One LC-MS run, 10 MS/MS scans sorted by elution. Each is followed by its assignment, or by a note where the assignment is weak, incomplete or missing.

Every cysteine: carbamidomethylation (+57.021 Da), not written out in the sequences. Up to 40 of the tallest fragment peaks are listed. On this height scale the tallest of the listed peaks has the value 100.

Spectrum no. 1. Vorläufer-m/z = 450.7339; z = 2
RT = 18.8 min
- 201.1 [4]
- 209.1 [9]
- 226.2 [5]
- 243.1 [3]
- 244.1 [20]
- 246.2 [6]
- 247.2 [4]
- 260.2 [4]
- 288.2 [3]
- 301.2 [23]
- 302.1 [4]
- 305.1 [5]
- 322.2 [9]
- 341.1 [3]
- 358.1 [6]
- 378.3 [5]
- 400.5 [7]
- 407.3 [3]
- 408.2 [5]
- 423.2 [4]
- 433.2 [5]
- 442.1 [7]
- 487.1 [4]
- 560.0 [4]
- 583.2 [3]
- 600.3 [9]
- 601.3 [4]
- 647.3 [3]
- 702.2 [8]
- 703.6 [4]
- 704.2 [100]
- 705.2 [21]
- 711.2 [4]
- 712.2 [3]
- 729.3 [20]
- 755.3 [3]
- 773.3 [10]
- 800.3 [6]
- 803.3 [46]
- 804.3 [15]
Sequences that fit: {"PVGSCVGPK": "very high, 99%"}
Molecular formula: C38H65N11O12S; Theoretical neutral mass: 899.4535 Da; Mass error: -0.3 ppm; Protein: Transcription termination/antitermination protein NusA (nusA, P32727); Position in protein: 246-254; Stretches of unproven order: C5-V6, P8-K9
Matched peaks: 244.1 -> y2, 301.2 -> y3, 341.1 -> b4, 600.3 -> b6, 601.3 -> b6 isotope, 647.3 -> y6, 704.2 -> y7, 705.2 -> y7 isotope, 803.3 -> y8, 804.3 -> y8 isotope

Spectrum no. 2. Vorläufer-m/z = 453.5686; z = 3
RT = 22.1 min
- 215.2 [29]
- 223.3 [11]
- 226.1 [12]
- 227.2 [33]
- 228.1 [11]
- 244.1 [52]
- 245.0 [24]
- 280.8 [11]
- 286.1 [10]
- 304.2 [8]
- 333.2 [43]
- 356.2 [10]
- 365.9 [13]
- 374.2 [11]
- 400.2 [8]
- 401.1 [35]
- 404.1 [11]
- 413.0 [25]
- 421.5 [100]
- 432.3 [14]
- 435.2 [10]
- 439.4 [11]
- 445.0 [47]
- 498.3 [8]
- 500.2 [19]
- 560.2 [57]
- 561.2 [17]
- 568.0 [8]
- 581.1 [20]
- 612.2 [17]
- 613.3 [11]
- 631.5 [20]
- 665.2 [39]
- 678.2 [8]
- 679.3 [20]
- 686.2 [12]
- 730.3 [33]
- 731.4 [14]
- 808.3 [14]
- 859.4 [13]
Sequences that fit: {"PTSDVEGLDAARK": "very high, 99%"}
Molecular formula: C56H95N17O22; Theoretical neutral mass: 1357.6838 Da; Mass error: +0.2 ppm; Protein: Homoserine dehydrogenase (hom, P19582); Position in protein: 193-205; Stretches of unproven order: T2-D4, A11-K13
Matched peaks: 223.3 -> y4++, 244.1 -> y7+++, 286.1 -> b3 or y2-NH3, 356.2 -> y3-H2O, 365.9 -> y7++, 374.2 -> y3, 400.2 -> b8++, 401.1 -> b4, 421.5 -> y12+++, 500.2 -> b5, 560.2 -> y5, 561.2 -> y5 isotope, 631.5 -> y12++, 686.2 -> b7, 730.3 -> y7, 731.4 -> y7 isotope, 859.4 -> y8

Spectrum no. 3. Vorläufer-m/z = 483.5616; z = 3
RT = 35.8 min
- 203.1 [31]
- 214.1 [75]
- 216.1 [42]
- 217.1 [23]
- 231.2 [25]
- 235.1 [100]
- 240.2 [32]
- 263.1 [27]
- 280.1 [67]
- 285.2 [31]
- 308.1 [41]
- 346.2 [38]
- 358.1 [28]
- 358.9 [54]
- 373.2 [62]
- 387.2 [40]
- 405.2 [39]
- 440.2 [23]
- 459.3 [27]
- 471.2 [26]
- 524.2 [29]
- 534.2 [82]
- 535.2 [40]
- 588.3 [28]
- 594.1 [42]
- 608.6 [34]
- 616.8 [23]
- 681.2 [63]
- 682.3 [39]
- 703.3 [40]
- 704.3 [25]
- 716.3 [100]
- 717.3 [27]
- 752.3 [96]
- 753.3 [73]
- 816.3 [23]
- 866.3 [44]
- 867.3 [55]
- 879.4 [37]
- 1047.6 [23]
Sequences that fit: {"YVCFYPMDK[Butyryl]R": "very low, 35%", "none of these": "moderate, 65%"}
Matched peaks: 235.1 -> a2, 263.1 -> b2, 358.1 -> b5-H2O++, 358.9 -> y5++, 373.2 -> y2, 405.2 -> b3-H2O, 440.2 -> y6++, 471.2 -> y3-NH3, 594.1 -> y8++, 716.3 -> y5, 717.3 -> y5 isotope, 879.4 -> y6

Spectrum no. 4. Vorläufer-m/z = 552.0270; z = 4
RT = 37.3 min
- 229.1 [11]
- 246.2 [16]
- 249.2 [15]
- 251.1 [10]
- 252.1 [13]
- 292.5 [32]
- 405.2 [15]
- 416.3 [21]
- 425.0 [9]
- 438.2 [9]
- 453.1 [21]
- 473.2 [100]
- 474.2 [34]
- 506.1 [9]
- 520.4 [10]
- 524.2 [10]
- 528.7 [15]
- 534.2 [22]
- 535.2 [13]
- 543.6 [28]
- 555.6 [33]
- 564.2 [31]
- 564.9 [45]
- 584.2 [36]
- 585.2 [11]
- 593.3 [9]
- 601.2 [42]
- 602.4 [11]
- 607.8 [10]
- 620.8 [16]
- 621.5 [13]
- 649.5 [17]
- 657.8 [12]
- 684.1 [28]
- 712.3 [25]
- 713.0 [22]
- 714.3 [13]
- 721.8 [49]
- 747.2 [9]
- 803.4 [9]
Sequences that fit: {"HNGEWK[Butyryl]FSAIGSGYQGGLAR": "moderate, 80%", "none of these": "very low, 20%"}
Matched peaks: 229.1 -> y2-NH3, 246.2 -> y2, 252.1 -> b2, 416.3 -> y4, 438.2 -> b4, 473.2 -> y5, 474.2 -> y5 isotope, 564.2 -> b9++, 601.2 -> y6, 602.4 -> y6 isotope, 620.8 -> b10++, 649.5 -> b11++, 721.8 -> b13++, 803.4 -> y8-H2O or b14++

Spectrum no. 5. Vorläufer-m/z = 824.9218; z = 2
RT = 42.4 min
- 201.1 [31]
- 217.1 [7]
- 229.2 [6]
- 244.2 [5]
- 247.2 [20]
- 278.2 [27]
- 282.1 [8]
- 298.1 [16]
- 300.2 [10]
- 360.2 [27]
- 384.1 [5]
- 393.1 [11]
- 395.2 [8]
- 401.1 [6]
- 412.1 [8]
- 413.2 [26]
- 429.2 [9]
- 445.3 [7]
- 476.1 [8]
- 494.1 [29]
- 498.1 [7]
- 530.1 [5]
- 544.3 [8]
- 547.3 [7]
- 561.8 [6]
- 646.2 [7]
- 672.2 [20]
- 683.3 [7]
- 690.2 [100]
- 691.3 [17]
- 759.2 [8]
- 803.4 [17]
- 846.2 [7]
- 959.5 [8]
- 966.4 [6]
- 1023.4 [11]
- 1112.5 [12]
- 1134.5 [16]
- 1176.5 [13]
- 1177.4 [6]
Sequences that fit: {"SIVTD[Dehydrated]QGYIPVTDMK": "moderate, 65%", "SIVT[Dehydrated]DQGYIPVTDMK": "very low, 25%"}
Protein: Phosphate-binding protein PstS (pstS, P46338); Position in protein: 276-290
Matched peaks for the leading candidate: 201.1 -> b2, 278.2 -> y2, 282.1 -> b3-H2O, 300.2 -> b3, 384.1 -> b4-NH3, 393.1 -> y3, 401.1 -> b4, 476.1 -> y4-H2O, 494.1 -> y4, 498.1 -> b5, 672.2 -> y6-H2O, 683.3 -> b7, 690.2 -> y6, 691.3 -> y6 isotope, 803.4 -> y7, 846.2 -> b8, 959.5 -> b9, 966.4 -> y8, 1023.4 -> y9, 1134.5 -> y10-NH3

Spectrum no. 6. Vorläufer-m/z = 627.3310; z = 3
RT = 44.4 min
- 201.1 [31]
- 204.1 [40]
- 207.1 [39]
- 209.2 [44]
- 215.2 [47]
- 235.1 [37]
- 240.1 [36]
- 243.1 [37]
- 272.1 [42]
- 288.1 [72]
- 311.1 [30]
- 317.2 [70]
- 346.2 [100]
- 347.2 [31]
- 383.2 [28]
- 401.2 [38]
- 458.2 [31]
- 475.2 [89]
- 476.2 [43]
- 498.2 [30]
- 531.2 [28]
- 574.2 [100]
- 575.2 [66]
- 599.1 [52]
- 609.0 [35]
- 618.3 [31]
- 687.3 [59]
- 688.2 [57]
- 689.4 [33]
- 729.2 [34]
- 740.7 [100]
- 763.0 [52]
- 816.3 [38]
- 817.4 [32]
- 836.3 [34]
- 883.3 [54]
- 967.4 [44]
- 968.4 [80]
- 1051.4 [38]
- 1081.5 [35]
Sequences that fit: {"DGDIGVMMHK[Butyryl]VLIPER": "low, 40%", "none of these": "low, 60%"}
Matched peaks: 288.1 -> b3, 383.2 -> b4-H2O or y3-H2O, 401.2 -> y3 or b4, 458.2 -> b5, 475.2 -> y11+++, 531.2 -> y8++, 740.7 -> y12++ or b13++, 883.3 -> y15++

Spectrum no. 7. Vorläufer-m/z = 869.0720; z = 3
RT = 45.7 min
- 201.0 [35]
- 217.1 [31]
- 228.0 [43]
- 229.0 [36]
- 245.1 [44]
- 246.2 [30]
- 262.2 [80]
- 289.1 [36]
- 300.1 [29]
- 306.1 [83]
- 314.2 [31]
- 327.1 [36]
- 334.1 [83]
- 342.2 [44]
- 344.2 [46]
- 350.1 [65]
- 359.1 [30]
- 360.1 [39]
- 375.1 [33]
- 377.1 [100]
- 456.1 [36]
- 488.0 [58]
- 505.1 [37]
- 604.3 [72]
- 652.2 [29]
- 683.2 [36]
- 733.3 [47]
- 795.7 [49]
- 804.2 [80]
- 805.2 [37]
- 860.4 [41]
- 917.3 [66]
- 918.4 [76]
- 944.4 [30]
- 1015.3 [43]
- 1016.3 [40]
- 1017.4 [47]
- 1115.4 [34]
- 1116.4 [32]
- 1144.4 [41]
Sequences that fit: {"WFVKPNDEVDEDDVLAEVQN[Deamidated]DK": "high, 95%"}
Molecular formula: C114H169N27O43; Theoretical neutral mass: 2604.1868 Da; Mass error: +2.8 ppm; Protein: Dihydrolipoyllysine-residue acetyltransferase component of pyruvate dehydrogenase complex (pdhC, P21883); Position in protein: 22-43; Stretches of unproven order: W1-F2, V3-V9, D10-L15, D21-K22
Matched peaks: 262.2 -> y2, 306.1 -> a2, 334.1 -> b2, 359.1 -> y3-H2O, 377.1 -> y3, 505.1 -> y4, 604.3 -> y5, 733.3 -> y6, 795.7 -> y14++ or b13++, 804.2 -> y7, 805.2 -> y7 isotope, 917.3 -> y8 or y16++, 1115.4 -> b9

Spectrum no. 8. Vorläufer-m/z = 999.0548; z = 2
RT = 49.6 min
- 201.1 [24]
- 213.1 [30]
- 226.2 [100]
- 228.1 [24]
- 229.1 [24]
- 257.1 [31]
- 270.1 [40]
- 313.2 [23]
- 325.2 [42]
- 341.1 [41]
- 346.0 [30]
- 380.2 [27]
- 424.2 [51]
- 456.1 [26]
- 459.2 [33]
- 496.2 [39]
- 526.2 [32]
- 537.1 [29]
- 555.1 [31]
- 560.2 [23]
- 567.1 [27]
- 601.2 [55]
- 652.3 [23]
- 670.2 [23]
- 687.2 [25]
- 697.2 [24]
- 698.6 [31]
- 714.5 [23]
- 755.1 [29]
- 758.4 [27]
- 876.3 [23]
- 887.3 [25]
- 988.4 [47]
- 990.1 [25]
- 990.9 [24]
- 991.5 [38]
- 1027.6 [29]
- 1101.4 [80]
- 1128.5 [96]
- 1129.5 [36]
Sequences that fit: {"AAISEEIQQAK[Butyryl]ADIQALK": "low, 40%", "none of these": "low, 60%"}
Matched peaks: 228.1 -> a3, 313.2 -> y3-H2O, 325.2 -> b4-H2O, 459.2 -> y4, 601.2 -> b6, 687.2 -> y6, 714.5 -> b7, 758.4 -> y7, 990.1 -> parent-H2O++, 1027.6 -> y9

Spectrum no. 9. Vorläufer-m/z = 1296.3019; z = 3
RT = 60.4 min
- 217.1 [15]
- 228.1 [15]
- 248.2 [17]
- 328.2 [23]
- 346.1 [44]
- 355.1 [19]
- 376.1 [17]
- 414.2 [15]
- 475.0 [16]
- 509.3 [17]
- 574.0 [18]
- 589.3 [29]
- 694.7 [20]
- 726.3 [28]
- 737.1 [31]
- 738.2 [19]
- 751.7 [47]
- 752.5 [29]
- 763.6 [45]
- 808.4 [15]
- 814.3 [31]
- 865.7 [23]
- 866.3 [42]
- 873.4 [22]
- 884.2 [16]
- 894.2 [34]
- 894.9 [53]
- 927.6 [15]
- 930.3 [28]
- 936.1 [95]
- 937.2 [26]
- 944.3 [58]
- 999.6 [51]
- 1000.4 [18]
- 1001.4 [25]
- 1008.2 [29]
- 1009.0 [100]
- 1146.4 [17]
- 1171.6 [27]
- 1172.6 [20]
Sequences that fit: {"RAWWHFDFLENLDGVEPFTPEQGIQFHNVQTK as its M+1 isotope": "moderate, 75%", "RAWWHFDFLEN[Deamidated]LDGVEPFTPEQGIQFHNVQTK": "very low, 25%"}
Protein: Uncharacterized protein YxjG (yxjG, P42318); Position in protein: 81-112
Matched peaks for the leading candidate: 228.1 -> b2, 248.2 -> y2, 376.1 -> y3, 414.2 -> b3, 574.0 -> b8++, 589.3 -> y5, 726.3 -> y6, 751.7 -> b11++ or y20-H2O+++, 763.6 -> y13++, 808.4 -> b12++, 866.3 -> b6-H2O or b13++, 873.4 -> y7, 894.2 -> b14++, 936.1 -> y16++, 944.3 -> b15++, 999.6 -> b16-H2O++ or b7, 1001.4 -> y8, 1146.4 -> b8, 1171.6 -> y10, 1172.6 -> y10 isotope

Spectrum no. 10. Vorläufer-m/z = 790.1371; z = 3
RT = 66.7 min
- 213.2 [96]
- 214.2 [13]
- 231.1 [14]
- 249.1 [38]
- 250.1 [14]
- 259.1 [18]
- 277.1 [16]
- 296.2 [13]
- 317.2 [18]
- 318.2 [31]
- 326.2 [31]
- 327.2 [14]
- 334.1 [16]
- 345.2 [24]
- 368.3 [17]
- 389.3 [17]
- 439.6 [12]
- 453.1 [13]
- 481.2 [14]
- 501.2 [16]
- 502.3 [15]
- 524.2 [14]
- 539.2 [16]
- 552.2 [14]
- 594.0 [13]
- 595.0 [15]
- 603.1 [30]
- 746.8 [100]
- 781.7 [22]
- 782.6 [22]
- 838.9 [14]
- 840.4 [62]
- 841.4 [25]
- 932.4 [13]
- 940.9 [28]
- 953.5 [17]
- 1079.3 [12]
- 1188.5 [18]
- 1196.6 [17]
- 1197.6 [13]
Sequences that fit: {"LVIYGFLAPVVNELPIEGVK[Butyryl]K": "moderate, 70%", "LVIYGFLAPVVNELPIEGVKK[Butyryl]": "very low, 15%"}
Protein: Iron-sulfur cluster assembly protein SufD (sufD, O32165); Position in protein: 406-426
Matched peaks for the leading candidate: 213.2 -> b2, 326.2 -> b3, 345.2 -> y2, 501.2 -> y4, 746.8 -> y13++, 781.7 -> y14++, 838.9 -> y15++, 840.4 -> y7, 841.4 -> y7 isotope, 940.9 -> y17++, 953.5 -> y8, 1196.6 -> y10, 1197.6 -> y10 isotope

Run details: Sampled organism(s): Bacillus subtilis subsp. subtilis NCIB 3610 = ATCC 6051 = DSM 10. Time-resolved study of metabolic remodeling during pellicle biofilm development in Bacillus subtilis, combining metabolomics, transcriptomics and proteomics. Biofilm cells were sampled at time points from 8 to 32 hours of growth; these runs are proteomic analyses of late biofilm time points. Experimental condition: strain: NCIB 3610; material: pellicle biofilm cells; time: 28 h. Digestion was done with trypsin. Fragmentation type: HCD. The fragment scans are low resolution (about ±0.5 m/z).